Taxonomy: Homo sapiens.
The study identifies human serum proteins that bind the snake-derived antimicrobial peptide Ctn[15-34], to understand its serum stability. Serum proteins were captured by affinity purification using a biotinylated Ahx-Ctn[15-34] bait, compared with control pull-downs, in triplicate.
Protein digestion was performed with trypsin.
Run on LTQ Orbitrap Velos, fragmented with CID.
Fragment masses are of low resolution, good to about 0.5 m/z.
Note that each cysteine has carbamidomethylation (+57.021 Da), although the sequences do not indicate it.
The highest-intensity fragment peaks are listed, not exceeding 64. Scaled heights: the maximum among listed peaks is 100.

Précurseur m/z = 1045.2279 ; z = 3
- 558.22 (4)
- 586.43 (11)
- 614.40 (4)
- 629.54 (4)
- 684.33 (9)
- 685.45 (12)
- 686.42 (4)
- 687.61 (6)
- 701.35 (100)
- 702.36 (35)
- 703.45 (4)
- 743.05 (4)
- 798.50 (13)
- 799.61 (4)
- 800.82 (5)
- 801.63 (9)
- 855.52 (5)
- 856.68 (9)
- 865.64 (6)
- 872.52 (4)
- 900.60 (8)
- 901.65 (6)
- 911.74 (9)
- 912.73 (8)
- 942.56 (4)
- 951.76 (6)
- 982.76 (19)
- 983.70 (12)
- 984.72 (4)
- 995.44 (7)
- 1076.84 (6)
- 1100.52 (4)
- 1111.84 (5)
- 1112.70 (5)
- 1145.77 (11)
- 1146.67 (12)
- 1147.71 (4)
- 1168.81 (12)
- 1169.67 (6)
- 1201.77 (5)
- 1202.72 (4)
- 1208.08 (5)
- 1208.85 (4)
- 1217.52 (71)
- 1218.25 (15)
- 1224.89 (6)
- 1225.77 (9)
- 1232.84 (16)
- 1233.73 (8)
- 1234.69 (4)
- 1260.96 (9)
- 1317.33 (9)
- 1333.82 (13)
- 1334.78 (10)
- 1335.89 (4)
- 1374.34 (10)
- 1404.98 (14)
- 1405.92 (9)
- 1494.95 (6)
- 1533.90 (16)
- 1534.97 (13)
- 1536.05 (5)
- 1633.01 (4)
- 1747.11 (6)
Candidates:
1. NRWEDPGKQLYNVEATSYALLALLQLK (prob. 0.99)
PTMs: none
Precursor error: +0.3 ppm
Explained intensity: 70%
From protein: Complement C3 (C3, P01024)
Neutral mass: 3132.662 Da
Matched peaks:
586.43,b4
614.40,y5
684.33,b5-NH3
685.45,y6
686.42,y6 M+1
701.35,b5
702.36,b5 M+1
798.50,b6 or y7
855.52,b7
856.68,b14-H2O++
911.74,y8
942.56,b16-H2O++
951.76,b16++
982.76,y9
983.70,y9 M+1
1145.77,y10
1168.81,b20++ or y21++
1217.52,y22++
1232.84,y11
1233.73,y11 M+1
1260.96,b22++
1317.33,b23++
1333.82,y12
1334.78,y12 M+1
1404.98,y13
1405.92,y13 M+1
1533.90,y14
1534.97,y14 M+1
1633.01,y15
1747.11,y16